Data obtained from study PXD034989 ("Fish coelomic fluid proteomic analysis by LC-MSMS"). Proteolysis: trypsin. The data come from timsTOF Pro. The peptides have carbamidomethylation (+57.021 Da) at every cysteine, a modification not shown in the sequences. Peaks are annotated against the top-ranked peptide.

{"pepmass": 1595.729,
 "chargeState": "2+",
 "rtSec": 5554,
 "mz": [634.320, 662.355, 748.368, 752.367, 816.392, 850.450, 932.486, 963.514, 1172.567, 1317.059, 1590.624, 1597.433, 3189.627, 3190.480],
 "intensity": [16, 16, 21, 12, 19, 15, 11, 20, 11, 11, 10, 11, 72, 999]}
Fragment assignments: y5 = 662.355; y8 = 963.514; b6 = 634.320; b7 = 748.368; b9 = 932.486; parent = 3190.480
Candidates:
1. SLTFANNALTSSNLCPDCNFLTSSWIEK [0.60]
2. anything else [0.40]
Neutral mass: 3189.443 Da